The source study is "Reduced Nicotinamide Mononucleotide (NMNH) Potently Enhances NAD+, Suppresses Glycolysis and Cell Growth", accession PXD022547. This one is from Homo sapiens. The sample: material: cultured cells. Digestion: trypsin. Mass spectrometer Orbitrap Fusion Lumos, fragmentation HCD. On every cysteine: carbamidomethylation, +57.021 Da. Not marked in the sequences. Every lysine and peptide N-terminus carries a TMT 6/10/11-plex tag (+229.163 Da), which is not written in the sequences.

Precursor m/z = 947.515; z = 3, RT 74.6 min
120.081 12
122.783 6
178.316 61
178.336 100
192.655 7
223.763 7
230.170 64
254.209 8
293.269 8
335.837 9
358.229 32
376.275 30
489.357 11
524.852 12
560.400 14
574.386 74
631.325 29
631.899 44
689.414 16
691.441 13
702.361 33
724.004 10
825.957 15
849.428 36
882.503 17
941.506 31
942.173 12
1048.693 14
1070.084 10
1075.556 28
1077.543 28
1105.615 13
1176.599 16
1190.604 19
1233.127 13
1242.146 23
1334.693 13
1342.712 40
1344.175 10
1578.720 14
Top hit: QSGEAFVELGSEDDVKMALK
P(correct): 0.99
Share of listed intensity explained: 67% | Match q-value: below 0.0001 | Protein: Heterogeneous nuclear ribonucleoprotein F (HNRNPF, P52597) | Residues: 53-72 | Protein's organism: Homo sapiens
Fragment matches: immonium F (120.081); intact tag (230.170); b1 (358.229); y1 (376.275); y2 (489.357); y5++ (524.852); y3 (560.400); y6++ (574.386); b4 (631.325); y7++ (631.899); y8++ (689.414); y4 (691.441); b5 (702.361); y11++ (825.957); b6 (849.428); y12++ (882.503); p-H2O+++ (941.506); y5 (1048.693); y15++ (1070.084); b16++ (1075.556); b8 (1077.543); y16++ (1105.615); b18++ (1176.599); b19++ (1233.127); y19++ (1242.146); b11 (1334.693)